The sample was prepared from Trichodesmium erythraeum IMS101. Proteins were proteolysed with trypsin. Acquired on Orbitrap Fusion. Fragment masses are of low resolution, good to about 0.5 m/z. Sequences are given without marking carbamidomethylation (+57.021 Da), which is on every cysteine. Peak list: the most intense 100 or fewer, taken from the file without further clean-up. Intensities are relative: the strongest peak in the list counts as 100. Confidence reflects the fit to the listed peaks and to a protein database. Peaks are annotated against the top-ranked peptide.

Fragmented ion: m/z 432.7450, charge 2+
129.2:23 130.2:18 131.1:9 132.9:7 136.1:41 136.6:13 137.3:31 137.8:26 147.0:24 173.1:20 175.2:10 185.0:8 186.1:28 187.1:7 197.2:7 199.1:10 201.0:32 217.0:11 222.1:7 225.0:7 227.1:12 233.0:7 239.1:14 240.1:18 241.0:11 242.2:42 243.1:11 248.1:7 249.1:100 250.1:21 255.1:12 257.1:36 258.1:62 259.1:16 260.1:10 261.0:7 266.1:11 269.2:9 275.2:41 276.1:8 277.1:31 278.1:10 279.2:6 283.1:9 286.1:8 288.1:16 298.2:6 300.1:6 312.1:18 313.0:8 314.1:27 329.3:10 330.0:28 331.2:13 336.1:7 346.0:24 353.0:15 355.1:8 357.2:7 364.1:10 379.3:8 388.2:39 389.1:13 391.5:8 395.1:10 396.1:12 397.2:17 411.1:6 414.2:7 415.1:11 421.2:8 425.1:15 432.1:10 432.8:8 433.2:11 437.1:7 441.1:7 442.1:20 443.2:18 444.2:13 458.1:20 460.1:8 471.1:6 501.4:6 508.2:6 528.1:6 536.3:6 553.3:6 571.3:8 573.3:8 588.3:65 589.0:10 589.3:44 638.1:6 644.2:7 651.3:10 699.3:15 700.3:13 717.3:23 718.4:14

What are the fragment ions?
m/z 147.0: y1 +K
m/z 275.2: y2 +Q
m/z 388.2: y3 +L
m/z 501.4: y4 +L
m/z 588.3: y5 +S
m/z 717.3: y6 +E
m/z 277.1: b2 +FE
m/z 364.1: b3 +S
m/z 257.1: y2-H2O
m/z 258.1: y2-NH3
m/z 571.3: y5-NH3
m/z 346.0: b3-H2O
m/z 249.1: a2
m/z 336.1: a3
m/z 389.1: y3 13C

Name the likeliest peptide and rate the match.
FESLLQK, 99%

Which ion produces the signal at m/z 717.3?
The signal at m/z 717.3 corresponds to y6, namely the last 6 residues (ESLLQK), charge 1+.